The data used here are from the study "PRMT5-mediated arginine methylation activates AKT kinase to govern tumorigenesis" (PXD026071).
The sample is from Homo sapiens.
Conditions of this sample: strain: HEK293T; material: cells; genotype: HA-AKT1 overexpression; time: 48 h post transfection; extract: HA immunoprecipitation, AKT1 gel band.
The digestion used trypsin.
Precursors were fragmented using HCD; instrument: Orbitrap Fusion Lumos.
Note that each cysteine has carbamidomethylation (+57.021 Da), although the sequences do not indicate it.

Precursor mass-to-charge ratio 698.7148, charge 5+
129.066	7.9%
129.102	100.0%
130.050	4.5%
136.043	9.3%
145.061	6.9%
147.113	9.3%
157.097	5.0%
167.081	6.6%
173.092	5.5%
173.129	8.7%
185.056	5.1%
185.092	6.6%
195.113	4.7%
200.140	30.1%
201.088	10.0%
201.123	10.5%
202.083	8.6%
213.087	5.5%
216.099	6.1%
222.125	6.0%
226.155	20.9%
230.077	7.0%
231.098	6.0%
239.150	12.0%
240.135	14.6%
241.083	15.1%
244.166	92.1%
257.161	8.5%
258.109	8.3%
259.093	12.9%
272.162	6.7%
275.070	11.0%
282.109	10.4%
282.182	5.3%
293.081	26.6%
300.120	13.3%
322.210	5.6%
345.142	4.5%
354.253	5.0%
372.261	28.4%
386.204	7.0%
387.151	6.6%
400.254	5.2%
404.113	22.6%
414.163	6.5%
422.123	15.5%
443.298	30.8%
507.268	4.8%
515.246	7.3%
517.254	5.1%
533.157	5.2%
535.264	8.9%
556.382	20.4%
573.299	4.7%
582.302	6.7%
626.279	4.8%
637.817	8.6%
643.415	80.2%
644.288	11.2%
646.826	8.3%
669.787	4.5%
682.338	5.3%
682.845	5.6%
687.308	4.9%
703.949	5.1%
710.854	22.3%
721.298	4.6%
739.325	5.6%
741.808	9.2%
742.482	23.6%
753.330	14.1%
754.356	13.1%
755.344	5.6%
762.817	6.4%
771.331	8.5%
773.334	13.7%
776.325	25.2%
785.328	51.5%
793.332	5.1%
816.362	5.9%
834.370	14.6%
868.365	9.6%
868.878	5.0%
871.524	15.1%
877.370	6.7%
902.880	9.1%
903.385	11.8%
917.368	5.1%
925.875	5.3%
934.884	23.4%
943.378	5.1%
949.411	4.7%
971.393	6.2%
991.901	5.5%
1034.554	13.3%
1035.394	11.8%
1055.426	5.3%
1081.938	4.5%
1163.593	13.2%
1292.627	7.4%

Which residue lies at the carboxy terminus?
Lysine (K).

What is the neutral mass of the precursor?
From (m/z − 1.00728) × 5 we get 3488.538 Da.

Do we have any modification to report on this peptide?
The answer is yes: oxidation on M7 and dioxidation on M23.

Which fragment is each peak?
129.102 -> y1-H2O, 244.166 -> y2, 643.415 -> y6, 785.328 -> b13^2, 443.298 -> y4, 200.140 -> int AK, 372.261 -> y3, 293.081 -> int EM[Dioxidation], 742.482 -> y7, 934.884 -> b16^2, 404.113 -> int EEM[Dioxidation]-H2O, 710.854 -> y13^2, 226.155 -> y2-H2O, 556.382 -> y5, 422.123 -> int EEM[Dioxidation], 241.083 -> int EE-H2O, 871.524 -> y8, 240.135 -> b2-NH3, 773.334 -> b6, 1034.554 -> y9, 300.120 -> int PSD, 1163.593 -> y10, 259.093 -> int EE, 239.150 -> b2-H2O, 1035.394 -> b8, 644.288 -> b5, 275.070 -> int EM[Dioxidation]-H2O, 201.123 -> int SL, 282.109 -> int PSD-H2O, 201.088 -> int AE, 868.365 -> b15-H2O^2, 147.113 -> y1, 741.808 -> b12^2, 173.129 -> int SL-CO, 637.817 -> y11-H2O^2, 202.083 -> int NS, 257.161 -> b2, 258.109 -> int QE, 646.826 -> y11^2, 129.066 -> int GA, 515.246 -> b4, 230.077 -> int DN, 386.204 -> b3, 145.061 -> int SG, 877.370 -> b15^2, 272.162 -> int SLA, 582.302 -> y10^2, 387.151 -> int QEE, 185.092 -> b3-NH3^2, 414.163 -> int PSDN, 971.393 -> b8-CH4SO, 216.099 -> int SGA, 231.098 -> int EE-CO, 682.845 -> y12^2 isotope, 322.210 -> y6^2, 991.901 -> b17^2, 173.092 -> int AE-CO, 925.875 -> b16-H2O^2, 682.338 -> y12^2, 1055.426 -> b19-NH3^2, 400.254 -> int SLAK, 354.253 -> y3-H2O, 626.279 -> b5-H2O, 949.411 -> y26^3, 573.299 -> y10-H2O^2, 345.142 -> int SGAE, 669.787 -> b10^2

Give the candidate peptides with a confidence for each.
KQEEEEM[Oxidation]DFRSGSPSDNSGAEEM[Dioxidation]EVSLAKPK - strong

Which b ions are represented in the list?
b2, b3, b4, b5, b6, b8, b10, b12, b13, b15, b16 and b17.

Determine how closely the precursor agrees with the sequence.
Theory gives m/z 698.7112; the error is then +5.2 ppm.

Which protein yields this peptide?
RAC-alpha serine/threonine-protein kinase (AKT1, P31749), residues 112 to 142.